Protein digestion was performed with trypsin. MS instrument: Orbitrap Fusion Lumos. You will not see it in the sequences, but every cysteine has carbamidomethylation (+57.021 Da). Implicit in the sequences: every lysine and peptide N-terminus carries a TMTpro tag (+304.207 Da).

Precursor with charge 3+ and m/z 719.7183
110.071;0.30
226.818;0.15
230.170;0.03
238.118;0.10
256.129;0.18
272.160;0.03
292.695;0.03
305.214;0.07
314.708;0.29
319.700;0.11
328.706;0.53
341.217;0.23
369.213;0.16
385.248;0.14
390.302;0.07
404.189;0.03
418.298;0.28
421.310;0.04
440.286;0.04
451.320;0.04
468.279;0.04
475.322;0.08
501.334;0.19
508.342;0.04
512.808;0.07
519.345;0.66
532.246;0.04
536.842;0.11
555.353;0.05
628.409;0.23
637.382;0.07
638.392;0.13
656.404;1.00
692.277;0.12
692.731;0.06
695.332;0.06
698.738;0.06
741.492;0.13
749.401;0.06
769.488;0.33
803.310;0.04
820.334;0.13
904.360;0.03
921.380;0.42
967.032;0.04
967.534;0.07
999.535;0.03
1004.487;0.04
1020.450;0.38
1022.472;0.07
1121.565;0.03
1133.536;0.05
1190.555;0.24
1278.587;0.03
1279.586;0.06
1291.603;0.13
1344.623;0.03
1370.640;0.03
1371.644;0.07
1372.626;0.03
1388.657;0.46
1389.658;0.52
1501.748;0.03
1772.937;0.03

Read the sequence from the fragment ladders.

Precursor neutral mass is 2156.133 Da (m/z 719.7183, charge state 3+).

y ions in order from the C-terminus, measured from water plus a proton (19.018):
y 404.189: +385.171 = residues not identified by this step
y 532.246: +128.057 = Q
y 692.277: +160.031 = C(+57.02)
y 820.334: +128.057 = Q
y 921.380: +101.046 = T
y 1020.450: +99.070 = V
y 1133.536: +113.086 = L/I
y 1190.555: +57.019 = G
y 1291.603: +101.048 = T
y 1388.657: +97.054 = P
y 1501.748: +113.091 = L/I
From the final y ion to the full peptide (MH+): 655.39 = residues not identified by this step

b ions read from the N-terminal end; the starting point is a proton (1.007):
b1 418.298: +417.291 = L/I with the terminal +304.21
b2 519.345: +101.047 = T
b3 656.404: +137.059 = H
b4 769.488: +113.084 = L/I

Together the steps give LTHLPTGLVTQCQ[385.171 Da], with each open stretch written as its mass. Mass does not tell L from I, so L stands for either.

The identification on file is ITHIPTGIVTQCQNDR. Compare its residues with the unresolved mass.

NDR accounts for the 385.171 gap (calc. 385.171).
Its calculated mass is 2156.133 Da, and the precursor gives 2156.133.

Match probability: 99%
Identified fragments: 110.071: H immonium, 238.118: PTG-H2O internal, 256.129: PTG internal, 272.160: TGI internal, 305.214: whole tag, 319.700: b3-H2O^2, 328.706: b3^2, 369.213: IPTG internal, 385.248: b4^2, 390.302: a1, 404.189: y3, 418.298: b1, 468.279: PTGIV internal, 501.334: b2-H2O, 512.808: b7^2, 519.345: b2, 532.246: y4, 628.409: a3, 638.392: b3-H2O, 656.404: b3, 692.277: y5, 741.492: a4, 769.488: b4, 803.310: y6-NH3, 820.334: y6, 904.360: y7-NH3, 921.380: y7, 1020.450: y8, 1133.536: y9, 1190.555: y10, 1291.603: y11, 1370.640: y12-H2O, 1388.657: y12, 1389.658: y12+i, 1501.748: y13